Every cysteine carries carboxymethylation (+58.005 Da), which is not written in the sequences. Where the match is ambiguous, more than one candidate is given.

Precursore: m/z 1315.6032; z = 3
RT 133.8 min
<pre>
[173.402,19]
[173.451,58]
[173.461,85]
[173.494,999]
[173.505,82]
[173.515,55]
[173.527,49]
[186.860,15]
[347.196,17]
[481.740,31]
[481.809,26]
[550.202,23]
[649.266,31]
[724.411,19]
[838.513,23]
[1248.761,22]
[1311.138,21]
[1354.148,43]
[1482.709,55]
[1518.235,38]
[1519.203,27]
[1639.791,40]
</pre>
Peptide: FTCSAVNEAGTVSTSCYLAVQVSEEFEKETTAVAEK
Confidence: low, 60%
Observed mass: 3943.788 Da
Peaks accounted for: 347.20 y3; 1354.15 y24++; 1482.71 y27++; 1518.24 y28++; 1639.79 y30++; 550.20 b5-H2O; 649.27 b6-H2O

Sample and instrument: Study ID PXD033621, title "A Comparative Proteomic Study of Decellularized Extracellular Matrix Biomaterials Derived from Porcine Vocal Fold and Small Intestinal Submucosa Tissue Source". This one is from Sus scrofa. Sample conditions: material: vocal fold; treatment: native (not decellularized). The proteins were cleaved with trypsin. Run on Orbitrap Fusion.